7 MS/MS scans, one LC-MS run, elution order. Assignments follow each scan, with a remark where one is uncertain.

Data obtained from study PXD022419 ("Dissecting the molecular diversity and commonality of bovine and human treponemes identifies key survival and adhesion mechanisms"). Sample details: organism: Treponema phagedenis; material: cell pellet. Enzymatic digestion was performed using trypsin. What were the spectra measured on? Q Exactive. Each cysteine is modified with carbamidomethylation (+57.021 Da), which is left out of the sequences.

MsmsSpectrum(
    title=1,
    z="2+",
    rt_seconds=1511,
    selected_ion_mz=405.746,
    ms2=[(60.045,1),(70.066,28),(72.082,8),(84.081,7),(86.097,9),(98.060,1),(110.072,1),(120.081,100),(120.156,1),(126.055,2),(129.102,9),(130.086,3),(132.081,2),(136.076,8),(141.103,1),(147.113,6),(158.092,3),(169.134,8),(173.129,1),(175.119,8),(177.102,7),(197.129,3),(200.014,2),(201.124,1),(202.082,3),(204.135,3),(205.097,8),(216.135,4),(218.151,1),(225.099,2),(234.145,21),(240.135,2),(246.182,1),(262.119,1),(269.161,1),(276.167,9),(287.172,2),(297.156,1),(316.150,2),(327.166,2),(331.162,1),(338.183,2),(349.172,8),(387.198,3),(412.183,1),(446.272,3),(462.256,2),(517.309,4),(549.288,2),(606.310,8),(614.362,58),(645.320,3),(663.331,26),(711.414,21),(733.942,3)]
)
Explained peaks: no assignments
Likeliest peptide: no peptide assigned

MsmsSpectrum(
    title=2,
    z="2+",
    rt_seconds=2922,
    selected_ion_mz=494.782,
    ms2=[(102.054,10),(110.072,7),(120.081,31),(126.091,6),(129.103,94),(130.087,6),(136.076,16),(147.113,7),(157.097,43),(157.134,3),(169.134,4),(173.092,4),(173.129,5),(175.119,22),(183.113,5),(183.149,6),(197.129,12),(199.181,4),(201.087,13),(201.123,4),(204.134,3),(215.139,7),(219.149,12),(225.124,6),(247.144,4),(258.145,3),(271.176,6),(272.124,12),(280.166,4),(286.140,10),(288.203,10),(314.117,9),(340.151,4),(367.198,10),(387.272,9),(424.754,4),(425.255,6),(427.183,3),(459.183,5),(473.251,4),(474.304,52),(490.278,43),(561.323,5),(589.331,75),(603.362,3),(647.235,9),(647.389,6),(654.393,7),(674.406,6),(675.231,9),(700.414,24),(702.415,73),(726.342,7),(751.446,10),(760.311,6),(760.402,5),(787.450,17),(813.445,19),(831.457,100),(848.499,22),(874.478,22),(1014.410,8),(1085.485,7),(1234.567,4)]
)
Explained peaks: no assignments
Likeliest peptide: no confident match
Seems to contain ions of: ISSPIPAFR/2 at m/z 494.29, with y1 at 175.119; b2 at 201.123; y4 at 490.278; y5 at 603.362; y6 at 700.414; y7 at 787.450; b8 at 813.445; y8 at 874.478

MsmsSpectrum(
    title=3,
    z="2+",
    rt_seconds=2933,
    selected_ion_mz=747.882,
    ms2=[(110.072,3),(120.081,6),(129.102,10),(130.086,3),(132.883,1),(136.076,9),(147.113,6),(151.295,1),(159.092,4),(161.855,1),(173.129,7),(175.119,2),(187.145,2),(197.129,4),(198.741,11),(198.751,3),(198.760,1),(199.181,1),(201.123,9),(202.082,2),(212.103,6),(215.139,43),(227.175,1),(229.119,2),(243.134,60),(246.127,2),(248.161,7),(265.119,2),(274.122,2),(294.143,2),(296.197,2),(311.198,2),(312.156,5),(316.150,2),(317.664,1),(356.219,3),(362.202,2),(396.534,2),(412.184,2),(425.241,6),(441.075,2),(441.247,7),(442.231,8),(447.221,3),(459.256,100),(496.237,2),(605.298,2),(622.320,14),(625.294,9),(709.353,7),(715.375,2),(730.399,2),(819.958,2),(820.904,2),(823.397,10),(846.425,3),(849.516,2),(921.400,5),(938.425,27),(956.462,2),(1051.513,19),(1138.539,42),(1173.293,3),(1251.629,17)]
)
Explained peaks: no assignments
Likeliest peptide: no peptide assigned
Seems to contain ions of: LEISLDNSYPNTK/2 at m/z 747.38, with y1 at 147.113; b2 at 243.134; y2 at 248.161; b3 at 356.219; y3 at 362.202; y4 at 459.256; y5 at 622.320; y6 at 709.353; y7 at 823.397; y8 at 938.425; y10 at 1138.539; y11 at 1251.629

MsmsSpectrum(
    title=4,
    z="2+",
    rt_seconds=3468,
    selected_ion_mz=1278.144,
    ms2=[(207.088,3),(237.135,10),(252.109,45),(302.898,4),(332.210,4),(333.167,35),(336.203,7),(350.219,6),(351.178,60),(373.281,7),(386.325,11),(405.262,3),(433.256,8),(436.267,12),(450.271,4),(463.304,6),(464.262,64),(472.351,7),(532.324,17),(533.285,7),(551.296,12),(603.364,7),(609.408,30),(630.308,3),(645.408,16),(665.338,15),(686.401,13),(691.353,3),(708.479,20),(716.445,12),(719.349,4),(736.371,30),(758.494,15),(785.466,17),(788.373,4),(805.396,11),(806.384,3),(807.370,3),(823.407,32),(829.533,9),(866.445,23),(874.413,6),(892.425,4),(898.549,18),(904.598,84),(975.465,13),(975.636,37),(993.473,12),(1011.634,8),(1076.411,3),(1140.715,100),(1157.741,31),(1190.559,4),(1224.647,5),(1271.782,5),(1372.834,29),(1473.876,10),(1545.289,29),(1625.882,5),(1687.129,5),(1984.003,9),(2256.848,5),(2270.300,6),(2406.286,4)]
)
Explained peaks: no assignments
Likeliest peptide: none found

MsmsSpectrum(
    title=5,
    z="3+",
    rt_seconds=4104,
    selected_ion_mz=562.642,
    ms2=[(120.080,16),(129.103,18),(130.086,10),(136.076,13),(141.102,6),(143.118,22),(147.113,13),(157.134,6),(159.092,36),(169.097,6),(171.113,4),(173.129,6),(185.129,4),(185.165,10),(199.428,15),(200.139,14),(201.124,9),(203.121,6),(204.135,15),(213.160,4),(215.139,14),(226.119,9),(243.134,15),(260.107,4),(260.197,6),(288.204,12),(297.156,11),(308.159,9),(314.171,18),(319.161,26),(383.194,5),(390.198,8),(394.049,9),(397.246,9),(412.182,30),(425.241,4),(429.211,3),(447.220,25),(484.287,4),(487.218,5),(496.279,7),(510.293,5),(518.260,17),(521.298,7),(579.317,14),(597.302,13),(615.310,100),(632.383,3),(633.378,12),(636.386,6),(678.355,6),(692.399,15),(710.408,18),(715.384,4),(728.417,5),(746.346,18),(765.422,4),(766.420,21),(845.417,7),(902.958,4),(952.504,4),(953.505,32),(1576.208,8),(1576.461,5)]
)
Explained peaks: no assignments
Likeliest peptide: no confident match

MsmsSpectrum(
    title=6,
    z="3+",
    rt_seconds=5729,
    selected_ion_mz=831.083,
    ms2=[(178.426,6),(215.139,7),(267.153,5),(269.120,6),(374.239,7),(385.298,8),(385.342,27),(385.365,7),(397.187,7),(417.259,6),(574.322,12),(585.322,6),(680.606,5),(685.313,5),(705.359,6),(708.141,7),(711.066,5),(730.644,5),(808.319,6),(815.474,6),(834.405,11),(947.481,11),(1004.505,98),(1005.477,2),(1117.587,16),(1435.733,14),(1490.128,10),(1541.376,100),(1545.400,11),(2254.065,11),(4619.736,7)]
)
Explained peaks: no assignments
Likeliest peptide: no reliable match

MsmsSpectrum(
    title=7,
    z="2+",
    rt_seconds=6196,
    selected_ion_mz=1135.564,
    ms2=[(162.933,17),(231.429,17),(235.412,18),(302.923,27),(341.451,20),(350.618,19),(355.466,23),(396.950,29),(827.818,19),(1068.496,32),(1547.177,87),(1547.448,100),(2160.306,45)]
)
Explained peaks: no assignments
Likeliest peptide: no confident match